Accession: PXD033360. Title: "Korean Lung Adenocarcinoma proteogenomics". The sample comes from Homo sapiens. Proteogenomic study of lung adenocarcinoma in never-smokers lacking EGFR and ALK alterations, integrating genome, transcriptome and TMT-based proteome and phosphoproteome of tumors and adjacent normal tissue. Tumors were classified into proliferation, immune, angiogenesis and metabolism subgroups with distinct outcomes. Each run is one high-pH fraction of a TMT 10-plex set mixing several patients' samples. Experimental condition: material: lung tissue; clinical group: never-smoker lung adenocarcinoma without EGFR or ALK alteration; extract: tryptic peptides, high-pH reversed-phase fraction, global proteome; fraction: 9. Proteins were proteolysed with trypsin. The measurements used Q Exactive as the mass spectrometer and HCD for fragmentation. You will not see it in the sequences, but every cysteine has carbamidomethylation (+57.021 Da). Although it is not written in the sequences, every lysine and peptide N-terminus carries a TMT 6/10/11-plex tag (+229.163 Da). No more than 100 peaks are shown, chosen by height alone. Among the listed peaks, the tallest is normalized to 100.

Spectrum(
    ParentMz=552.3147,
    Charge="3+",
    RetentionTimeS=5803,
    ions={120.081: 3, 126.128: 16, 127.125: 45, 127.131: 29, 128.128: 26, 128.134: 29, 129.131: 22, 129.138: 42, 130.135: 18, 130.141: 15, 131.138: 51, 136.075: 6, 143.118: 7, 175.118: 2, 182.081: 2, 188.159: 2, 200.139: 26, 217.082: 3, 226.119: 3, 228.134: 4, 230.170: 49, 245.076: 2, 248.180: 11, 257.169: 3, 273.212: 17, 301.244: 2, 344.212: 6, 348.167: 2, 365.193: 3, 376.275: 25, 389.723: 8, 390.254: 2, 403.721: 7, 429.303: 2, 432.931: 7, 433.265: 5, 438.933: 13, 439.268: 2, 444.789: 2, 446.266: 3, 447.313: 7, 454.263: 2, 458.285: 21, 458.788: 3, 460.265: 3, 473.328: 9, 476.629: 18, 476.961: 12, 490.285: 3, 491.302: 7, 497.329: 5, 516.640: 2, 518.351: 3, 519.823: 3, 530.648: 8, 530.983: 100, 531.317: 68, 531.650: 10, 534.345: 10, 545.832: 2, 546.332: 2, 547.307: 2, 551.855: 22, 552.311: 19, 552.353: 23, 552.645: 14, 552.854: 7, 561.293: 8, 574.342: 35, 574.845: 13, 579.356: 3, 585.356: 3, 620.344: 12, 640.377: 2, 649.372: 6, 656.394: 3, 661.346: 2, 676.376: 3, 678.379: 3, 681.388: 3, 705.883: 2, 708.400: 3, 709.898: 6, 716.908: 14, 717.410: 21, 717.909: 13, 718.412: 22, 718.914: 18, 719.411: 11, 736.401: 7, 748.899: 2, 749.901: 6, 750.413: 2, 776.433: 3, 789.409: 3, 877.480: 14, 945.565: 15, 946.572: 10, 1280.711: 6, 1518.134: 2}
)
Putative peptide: REYQLSDSAK (strong)
Precursor error: +7.9 ppm; Bonds covered: 7 of 9; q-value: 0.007; Precursor neutral mass: 1653.922 Da
Assignments: reporter 126.128, reporter 127.125, reporter 127.131, reporter 128.128, reporter 128.134, reporter 129.131, reporter 129.138, reporter 130.135, reporter 130.141, reporter 131.138, immonium Y 136.075, intact tag 230.170, y1 376.275, b4^2 403.721, y2-H2O 429.303, y2 447.313, b5^2 460.265, y3 534.345, precursor^3 552.311, precursor^3 iso1 552.645, b7^2 561.293, y4 649.372, b3-NH3 661.346, b3 678.379, y5 736.401, b4-NH3 789.409